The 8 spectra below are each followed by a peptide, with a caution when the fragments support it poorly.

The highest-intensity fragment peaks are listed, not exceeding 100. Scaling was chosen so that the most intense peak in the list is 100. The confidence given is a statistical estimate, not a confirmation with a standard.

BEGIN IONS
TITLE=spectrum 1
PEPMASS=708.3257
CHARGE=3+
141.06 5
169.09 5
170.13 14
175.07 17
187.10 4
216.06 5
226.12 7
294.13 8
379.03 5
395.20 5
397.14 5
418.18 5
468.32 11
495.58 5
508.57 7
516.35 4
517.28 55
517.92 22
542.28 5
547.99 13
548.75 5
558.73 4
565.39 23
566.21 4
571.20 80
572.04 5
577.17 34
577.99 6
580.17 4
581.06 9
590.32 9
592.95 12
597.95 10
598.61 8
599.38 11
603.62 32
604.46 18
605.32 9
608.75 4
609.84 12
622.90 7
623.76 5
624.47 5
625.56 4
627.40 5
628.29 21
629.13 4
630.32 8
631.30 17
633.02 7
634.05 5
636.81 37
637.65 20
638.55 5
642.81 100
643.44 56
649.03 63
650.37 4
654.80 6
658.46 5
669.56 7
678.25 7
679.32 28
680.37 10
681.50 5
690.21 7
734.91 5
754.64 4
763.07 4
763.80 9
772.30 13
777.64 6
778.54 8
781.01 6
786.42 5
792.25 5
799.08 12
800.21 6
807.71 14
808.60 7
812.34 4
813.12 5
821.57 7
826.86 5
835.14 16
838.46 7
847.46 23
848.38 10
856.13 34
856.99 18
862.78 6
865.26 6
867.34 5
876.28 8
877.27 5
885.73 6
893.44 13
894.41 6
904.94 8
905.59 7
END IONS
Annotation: -
Potential peptides: unassigned

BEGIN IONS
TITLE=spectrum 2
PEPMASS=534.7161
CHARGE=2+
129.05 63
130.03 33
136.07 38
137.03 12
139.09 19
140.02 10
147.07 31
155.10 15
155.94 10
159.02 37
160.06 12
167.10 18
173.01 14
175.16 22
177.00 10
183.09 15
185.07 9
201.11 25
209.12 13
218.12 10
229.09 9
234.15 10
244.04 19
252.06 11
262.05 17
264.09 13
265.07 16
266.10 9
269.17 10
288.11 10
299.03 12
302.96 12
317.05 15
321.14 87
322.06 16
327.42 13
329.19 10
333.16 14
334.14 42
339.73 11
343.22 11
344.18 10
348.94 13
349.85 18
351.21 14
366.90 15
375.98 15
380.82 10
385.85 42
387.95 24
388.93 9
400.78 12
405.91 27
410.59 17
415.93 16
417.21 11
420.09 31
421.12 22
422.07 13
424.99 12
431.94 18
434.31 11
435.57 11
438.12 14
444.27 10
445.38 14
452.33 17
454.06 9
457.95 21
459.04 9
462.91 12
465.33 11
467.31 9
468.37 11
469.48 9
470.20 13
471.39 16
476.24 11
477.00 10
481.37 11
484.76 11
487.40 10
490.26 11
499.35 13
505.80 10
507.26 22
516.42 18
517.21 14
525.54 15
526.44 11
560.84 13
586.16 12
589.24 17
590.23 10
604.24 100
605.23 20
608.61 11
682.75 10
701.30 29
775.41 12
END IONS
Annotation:
  604.24 y6
  129.05 y1-H2O
  385.85 y8-H3PO4++
  147.07 y1
  420.09 y4
  701.30 y7
  201.11 b2
  507.26 y5
  605.23 y6 isotope
  262.05 y2
  173.01 a2
  333.16 y3
Potential peptides:
#1 EAS[+79.9663]PPSSADK | confident, 99%
Calculated mass: 1067.4172 Da; Species: Rattus norvegicus

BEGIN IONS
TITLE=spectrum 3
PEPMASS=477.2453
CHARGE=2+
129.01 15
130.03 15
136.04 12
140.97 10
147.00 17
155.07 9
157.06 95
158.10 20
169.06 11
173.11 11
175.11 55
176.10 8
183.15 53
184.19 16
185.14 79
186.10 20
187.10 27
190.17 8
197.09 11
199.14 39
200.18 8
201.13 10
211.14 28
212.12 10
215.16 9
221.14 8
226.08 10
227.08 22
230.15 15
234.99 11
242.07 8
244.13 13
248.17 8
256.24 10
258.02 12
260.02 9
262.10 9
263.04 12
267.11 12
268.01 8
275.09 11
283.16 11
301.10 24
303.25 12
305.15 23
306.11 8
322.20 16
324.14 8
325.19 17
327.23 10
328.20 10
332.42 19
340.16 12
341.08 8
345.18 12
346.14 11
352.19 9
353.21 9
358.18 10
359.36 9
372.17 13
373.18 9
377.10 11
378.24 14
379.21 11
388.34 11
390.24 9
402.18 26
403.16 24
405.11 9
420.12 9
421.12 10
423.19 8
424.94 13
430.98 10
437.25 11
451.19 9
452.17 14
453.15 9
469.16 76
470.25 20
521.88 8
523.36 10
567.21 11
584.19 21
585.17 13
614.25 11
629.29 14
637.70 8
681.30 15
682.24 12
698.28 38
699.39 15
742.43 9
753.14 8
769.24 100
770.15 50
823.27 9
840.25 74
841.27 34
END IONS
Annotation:
  769.24 y6
  157.06 a2 or y1-H2O
  185.14 b2
  469.16 y3
  840.25 y7
  175.11 y1
  770.15 y6 isotope
  698.28 y5
  841.27 y7 isotope
  584.19 y4
  470.25 y3 isotope
  322.20 y2
  699.39 y5 isotope
  452.17 y3-NH3
  567.21 y4-NH3
  614.25 b6-H2O
  451.19 y3-H2O
Potential peptides:
#1 LAANDFFR | probable, 90%
Calculated mass: 952.4767 Da

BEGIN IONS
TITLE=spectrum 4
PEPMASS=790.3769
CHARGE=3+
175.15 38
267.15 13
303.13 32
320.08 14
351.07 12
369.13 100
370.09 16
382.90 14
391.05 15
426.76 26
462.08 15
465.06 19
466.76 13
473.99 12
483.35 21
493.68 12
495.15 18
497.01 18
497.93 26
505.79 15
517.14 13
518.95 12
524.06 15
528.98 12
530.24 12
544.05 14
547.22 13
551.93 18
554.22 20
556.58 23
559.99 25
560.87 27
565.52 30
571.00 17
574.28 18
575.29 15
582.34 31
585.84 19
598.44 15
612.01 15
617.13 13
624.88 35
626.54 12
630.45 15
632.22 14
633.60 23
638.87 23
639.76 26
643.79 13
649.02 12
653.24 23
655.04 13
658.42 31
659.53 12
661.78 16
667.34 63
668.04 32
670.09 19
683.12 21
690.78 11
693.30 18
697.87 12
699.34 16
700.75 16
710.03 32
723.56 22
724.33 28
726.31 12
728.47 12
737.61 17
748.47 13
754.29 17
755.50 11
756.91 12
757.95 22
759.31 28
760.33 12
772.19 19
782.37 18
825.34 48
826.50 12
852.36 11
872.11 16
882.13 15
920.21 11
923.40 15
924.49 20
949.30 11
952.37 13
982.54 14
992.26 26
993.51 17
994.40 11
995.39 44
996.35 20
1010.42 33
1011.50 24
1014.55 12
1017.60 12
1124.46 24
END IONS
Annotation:
  369.13 y3
  667.34 b5 or b12++
  825.34 y9-H3PO4
  175.15 y1
  1010.42 b9
  303.13 b2-NH3
  658.42 b12-H2O++
  582.34 y6-H3PO4
  759.31 y15++ or b14++
  1011.50 b9 isotope
  638.87 b11++
  757.95 precursor-H3PO4+++
  495.15 y5-H3PO4
  754.29 y8-H3PO4
  370.09 y3 isotope
  612.01 y12++ or b18+++
  923.40 y9 or b8
  320.08 b2
  547.22 y11++
  530.24 b4
  826.50 y9-H3PO4 isotope
  852.36 y8 or b7
Potential peptides:
#1 YRPLHNAASHEGLAATSGS[+79.9663]PPR | probable, 95%
Calculated mass: 2368.1074 Da; Species: Rattus norvegicus

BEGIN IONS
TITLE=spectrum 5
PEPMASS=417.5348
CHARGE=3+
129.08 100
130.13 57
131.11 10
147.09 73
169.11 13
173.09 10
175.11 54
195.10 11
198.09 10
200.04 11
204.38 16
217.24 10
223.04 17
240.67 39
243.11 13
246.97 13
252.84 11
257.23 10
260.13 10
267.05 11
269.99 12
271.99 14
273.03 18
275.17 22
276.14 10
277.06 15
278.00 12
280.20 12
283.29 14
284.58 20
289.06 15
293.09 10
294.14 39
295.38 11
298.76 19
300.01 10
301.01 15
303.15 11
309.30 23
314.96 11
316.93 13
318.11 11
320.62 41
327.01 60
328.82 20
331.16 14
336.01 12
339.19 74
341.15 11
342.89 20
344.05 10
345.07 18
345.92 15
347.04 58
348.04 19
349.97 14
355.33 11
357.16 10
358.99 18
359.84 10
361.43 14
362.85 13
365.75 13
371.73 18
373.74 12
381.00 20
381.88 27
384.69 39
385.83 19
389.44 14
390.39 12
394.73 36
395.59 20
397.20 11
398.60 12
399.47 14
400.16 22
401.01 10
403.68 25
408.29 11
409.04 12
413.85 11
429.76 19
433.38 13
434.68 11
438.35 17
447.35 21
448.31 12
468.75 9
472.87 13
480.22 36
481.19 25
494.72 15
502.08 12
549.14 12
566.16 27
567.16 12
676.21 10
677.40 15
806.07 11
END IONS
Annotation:
  129.08 y1-H2O
  339.19 b6-H3PO4++
  147.09 y1
  347.04 y3
  294.14 b2
  384.69 precursor-H3PO4+++
  240.67 b4++
  394.73 y7-H3PO4++
  480.22 b4
  260.13 y2
Potential peptides:
#1 HRADS[+79.9663]KESLK | likely, 65%
#2 HRADSKES[+79.9663]LK | unlikely, 30%
Species: Rattus norvegicus

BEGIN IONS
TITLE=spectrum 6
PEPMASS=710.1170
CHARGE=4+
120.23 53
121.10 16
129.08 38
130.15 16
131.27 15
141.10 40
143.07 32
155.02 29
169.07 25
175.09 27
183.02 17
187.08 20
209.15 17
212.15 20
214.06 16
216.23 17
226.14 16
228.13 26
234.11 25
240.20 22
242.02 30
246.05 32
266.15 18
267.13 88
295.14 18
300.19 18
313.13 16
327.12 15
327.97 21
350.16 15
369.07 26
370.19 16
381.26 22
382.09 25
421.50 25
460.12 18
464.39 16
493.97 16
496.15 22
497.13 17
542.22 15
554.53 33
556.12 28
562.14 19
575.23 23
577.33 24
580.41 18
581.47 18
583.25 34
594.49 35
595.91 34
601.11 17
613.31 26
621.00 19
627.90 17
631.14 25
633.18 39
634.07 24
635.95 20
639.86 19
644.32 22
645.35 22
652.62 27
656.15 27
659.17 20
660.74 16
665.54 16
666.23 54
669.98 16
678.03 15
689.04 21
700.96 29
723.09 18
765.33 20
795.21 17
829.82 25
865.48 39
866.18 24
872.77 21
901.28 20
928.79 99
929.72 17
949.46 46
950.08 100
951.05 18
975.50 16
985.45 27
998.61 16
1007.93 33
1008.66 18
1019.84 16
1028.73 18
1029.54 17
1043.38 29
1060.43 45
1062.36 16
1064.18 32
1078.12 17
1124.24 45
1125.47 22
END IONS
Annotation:
  950.08 y16++ or b21++
  666.23 y17+++ or b9-H2O
  865.48 b20-H3PO4++ or y15-H3PO4++
  595.91 y10-H3PO4++
  554.53 y9++
  143.07 b2
  1064.18 y20-H3PO4++
  175.09 y1
  369.07 y3
  613.31 b8
  901.28 b21-H3PO4++ or y16-H3PO4++
  998.61 y17++
  214.06 b3
Potential peptides:
#1 AAASGPASASAPAAEILLT[+79.9663]PAREERPPR | confident, 99%
Calculated mass: 2836.4233 Da; Species: Rattus norvegicus

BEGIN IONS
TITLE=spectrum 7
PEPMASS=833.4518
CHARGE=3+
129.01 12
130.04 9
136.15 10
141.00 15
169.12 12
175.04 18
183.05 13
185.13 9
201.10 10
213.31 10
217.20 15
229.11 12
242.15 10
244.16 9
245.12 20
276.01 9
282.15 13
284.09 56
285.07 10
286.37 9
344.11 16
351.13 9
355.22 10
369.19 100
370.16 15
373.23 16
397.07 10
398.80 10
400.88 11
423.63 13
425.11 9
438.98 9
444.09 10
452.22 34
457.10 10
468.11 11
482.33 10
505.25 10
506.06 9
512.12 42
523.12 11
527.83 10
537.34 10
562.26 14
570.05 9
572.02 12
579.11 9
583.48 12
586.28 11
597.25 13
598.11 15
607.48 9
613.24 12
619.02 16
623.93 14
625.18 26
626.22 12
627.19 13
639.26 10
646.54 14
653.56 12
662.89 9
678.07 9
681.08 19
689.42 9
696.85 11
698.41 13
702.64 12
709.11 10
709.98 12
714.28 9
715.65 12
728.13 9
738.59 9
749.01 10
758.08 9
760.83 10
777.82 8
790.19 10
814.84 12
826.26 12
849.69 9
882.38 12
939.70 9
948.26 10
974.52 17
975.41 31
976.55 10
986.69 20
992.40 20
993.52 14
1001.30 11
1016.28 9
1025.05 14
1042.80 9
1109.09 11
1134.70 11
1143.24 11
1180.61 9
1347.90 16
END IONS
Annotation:
  369.19 y3
  284.09 b3
  512.12 b5
  452.22 y4-H3PO4
  975.41 y8
  175.04 y1
  974.52 y9-H3PO4
  370.16 y3 isotope
  141.00 a2
  597.25 a6
  169.12 b2
  976.55 y8 isotope
  397.07 b4
  351.13 y3-H2O
Potential peptides:
#1 PADLDLIQSTPFKPLALKT[+79.9663]PPR | probable, 85%
#2 PADLDLIQST[+79.9663]PFKPLALKTPPR | unlikely, 5%
#3 PADLDLIQS[+79.9663]TPFKPLALKTPPR | unlikely, 5%
Calculated mass: 2497.3346 Da; Species: Rattus norvegicus

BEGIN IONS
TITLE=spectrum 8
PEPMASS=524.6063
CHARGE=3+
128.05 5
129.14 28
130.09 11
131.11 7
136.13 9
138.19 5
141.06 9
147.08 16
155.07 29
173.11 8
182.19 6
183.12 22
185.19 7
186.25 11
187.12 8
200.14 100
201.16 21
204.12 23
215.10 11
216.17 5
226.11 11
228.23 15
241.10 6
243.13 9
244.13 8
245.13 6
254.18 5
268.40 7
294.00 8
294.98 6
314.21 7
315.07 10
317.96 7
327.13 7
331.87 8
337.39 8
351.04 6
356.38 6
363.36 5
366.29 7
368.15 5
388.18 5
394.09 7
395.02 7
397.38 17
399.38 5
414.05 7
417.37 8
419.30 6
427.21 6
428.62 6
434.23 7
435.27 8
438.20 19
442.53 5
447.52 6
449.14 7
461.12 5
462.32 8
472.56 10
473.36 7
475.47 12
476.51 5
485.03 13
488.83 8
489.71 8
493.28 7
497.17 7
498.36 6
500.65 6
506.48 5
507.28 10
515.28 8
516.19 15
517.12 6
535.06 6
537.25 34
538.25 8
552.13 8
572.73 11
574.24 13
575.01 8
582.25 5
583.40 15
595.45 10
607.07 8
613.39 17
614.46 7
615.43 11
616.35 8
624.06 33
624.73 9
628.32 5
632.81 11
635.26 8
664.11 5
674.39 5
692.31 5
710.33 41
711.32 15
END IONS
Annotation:
  200.14 a2
  710.33 y7
  204.12 y2
  397.38 y8-H3PO4++
  613.39 y6
  147.08 y1
  228.23 b2
  711.32 y7 isotope
  516.19 y5
  475.47 y9-H3PO4++
  572.73 y10++
  507.28 b5-H2O
  327.13 b3
  614.46 y6 isotope
  419.30 y4
  517.12 y5 isotope
Potential peptides:
#1 NIVTPRT[+79.9663]PPPSQGK | probable, 85%
#2 NIVT[+79.9663]PRTPPPSQGK | unlikely, 10%
Calculated mass: 1570.7869 Da; Species: Rattus norvegicus

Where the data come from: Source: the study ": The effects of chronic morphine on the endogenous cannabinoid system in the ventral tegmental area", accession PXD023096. Source species: Rattus norvegicus. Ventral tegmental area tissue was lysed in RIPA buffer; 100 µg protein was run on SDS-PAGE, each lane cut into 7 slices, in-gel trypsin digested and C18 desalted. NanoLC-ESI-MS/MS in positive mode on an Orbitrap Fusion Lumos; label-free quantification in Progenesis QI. The mass spectrometer used for acquisition was Orbitrap Fusion Lumos. Fragment tolerance: 0.5 m/z.